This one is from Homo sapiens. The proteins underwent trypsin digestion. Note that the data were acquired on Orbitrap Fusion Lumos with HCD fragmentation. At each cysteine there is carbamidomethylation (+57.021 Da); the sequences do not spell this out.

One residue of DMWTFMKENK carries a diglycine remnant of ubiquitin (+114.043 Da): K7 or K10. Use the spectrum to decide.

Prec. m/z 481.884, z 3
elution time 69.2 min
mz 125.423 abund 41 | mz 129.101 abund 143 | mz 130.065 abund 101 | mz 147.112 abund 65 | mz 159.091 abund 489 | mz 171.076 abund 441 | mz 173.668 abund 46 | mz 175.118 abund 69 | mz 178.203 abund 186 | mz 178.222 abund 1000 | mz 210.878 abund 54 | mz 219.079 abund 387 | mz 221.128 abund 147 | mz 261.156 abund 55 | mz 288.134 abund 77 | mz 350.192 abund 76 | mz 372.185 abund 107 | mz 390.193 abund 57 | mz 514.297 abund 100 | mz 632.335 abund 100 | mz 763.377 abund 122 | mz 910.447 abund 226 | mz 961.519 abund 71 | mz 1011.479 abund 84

Placement on K7 fits y1 at 147.112 and y3 at 390.193; placement on K10 does not. It is on K7, making the peptide DMWTFMK[+114.0429]ENK.

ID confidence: very strong
Annotation:
159.091  immonium W
219.079  a2
910.447  y6
129.101  y1-H2O
763.377  y5
372.185  y3-H2O
632.335  y4
1011.479  y7
147.112  y1
390.193  y3
261.156  y2